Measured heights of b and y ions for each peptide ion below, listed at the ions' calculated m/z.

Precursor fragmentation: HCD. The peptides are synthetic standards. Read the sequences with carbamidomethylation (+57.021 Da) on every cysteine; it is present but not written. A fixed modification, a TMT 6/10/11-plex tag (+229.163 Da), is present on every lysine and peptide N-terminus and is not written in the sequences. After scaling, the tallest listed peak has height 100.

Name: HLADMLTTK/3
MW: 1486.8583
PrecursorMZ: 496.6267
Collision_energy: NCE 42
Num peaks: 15
184.118 4 b1^2+
239.165 1 y2^2+
240.660 13 b2^2+
276.179 10 b3^2+
333.692 100 b4^2+
367.229 68 b1
376.276 41 y1
399.212 1 b5^2+
477.323 43 y2
480.313 20 b2
551.350 10 b3
578.371 43 y3
666.377 81 b4
691.455 6 y4
797.418 10 b5

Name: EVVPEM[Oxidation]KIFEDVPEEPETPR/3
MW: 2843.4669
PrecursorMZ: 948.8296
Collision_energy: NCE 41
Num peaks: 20
175.119 14 y1
272.172 24 y2
300.161 3 y5^2+
359.213 82 b1
373.219 21 y3
458.281 100 b2
557.350 76 b3
599.315 68 y5
644.373 2 b7^2+
654.402 3 b4
728.357 15 y6
783.445 8 b5
857.400 3 y7
896.484 5 b11^2+
954.453 26 y8
958.004 2 y14^2+
1053.521 35 y9
1168.548 4 y10
1297.591 3 y11
1444.659 4 y12

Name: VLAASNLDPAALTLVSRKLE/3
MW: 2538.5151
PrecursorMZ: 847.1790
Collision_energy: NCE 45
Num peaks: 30
329.239 100 b1
387.755 1 y4^2+
431.271 1 y5^2+
442.323 75 b2
480.806 1 y6^2+
513.360 83 b3
537.348 2 y7^2+
584.397 57 b4
587.871 2 y8^2+
618.402 15 y3
644.414 3 y9^2+
671.429 31 b5
679.932 3 y10^2+
715.451 5 y11^2+
763.977 31 y12^2+
774.503 3 y4
785.472 42 b6
861.536 9 y5
898.556 11 b7
960.604 8 y6
1013.583 40 b8
1073.688 7 y7
1174.736 11 y8
1181.673 2 b10
1252.710 1 b11
1287.820 7 y9
1358.857 7 y10
1429.894 5 y11
1526.947 28 y12
1641.974 2 y13

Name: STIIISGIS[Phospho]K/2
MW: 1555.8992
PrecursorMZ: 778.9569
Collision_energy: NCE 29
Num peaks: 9
317.202 25 b1
376.276 100 y1
418.250 31 b2
531.334 75 b3
644.418 75 b4
757.502 61 b5
800.412 14 y5
844.534 32 b6
1014.640 12 b8

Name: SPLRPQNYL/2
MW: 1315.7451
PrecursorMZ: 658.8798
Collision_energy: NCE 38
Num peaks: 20
132.102 3 y1
295.165 16 y2
317.202 100 b1
342.224 23 b4^2+
390.750 3 b5^2+
409.208 3 y3
414.255 3 b2
454.779 10 b6^2+
511.801 26 b7^2+
527.339 27 b3
537.267 1 y4
593.333 26 b8^2+
634.320 28 y5
683.440 13 b4
780.493 1 b5
790.421 4 y6
903.505 2 y7
908.552 2 b6
1000.557 60 y8
1022.594 3 b7